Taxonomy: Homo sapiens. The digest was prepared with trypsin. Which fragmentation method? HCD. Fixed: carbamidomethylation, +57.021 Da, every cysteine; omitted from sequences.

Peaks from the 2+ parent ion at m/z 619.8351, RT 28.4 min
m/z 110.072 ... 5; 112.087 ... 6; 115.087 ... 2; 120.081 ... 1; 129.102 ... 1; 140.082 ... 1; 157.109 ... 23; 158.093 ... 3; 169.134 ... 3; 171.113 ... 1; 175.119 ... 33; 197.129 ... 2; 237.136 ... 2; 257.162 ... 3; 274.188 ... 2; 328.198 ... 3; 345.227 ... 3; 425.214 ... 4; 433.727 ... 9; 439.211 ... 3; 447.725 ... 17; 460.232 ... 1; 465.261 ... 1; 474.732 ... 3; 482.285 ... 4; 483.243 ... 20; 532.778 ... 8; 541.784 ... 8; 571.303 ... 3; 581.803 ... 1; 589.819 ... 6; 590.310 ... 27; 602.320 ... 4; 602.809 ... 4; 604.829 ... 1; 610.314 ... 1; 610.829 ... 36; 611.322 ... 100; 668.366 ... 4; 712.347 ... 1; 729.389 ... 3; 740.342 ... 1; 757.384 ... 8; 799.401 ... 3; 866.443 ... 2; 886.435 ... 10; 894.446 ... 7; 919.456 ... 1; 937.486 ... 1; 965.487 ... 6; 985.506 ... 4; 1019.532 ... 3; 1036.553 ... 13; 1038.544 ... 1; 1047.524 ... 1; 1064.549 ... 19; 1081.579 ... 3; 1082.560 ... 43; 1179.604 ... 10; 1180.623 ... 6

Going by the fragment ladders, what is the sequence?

Precursor neutral mass is 1237.656 Da (m/z 619.8351, charge state 2+).

From the C-terminus, the y series, with water plus one proton (19.018) as its origin:
y1 175.119: +156.101 = R
y2 274.188: +99.069 = V
y3 345.227: +71.039 = A
y4 482.285: +137.058 = H
y5 668.366: +186.081 = W
y6 799.401: +131.035 = M
y7 886.435: +87.034 = S
y8 985.506: +99.071 = V
y9 1082.560: +97.054 = P
Delta mass, final y ion to intact peptide (MH+): 156.10 = R

b ladder, read from the N-terminal end, beginning with a proton (1.007):
b 571.303: +570.296 = a gap of unknown composition
b 757.384: +186.081 = W
b 894.446: +137.062 = H
b 965.487: +71.041 = A
b 1064.549: +99.062 = V
From the last b ion to the whole peptide (MH+ - H2O): 156.10 = R

The sequence assigned to this spectrum is RPVSMWHAVR, and its computed mass is 1237.650 Da.

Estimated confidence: 99%
Labelled peaks: y1 +R (175.119); y2 +V (274.188); y3 +A (345.227); y4 +H (482.285); y5 +W (668.366); y6 +M (799.401); y7 +S (886.435); y8 +V (985.506); y9 +P (1082.560); y9²⁺ (541.784); b5 (571.303); b6 +W (757.384); b7 +H (894.446); b7²⁺ (447.725); b8 +A (965.487); b8²⁺ (483.243); b9 +V (1064.549); b9²⁺ (532.778); y1-H2O (157.109); y1-NH3 (158.093); y2-NH3 (257.162); y3-NH3 (328.198); y4-NH3 (465.261); b2-NH3 (237.136); b7-NH3²⁺ (439.211); b8-NH3²⁺ (474.732); b9-NH3 (1047.524); a6 (729.389); a7 (866.443); a8 (937.486); a9 (1036.553); p-H2O²⁺ (610.829); p-NH3²⁺ (611.322); internal-PV-CO (169.134); internal-AV (171.113); internal-PV (197.129); imm. H (110.072); imm. R-NH3 (112.087)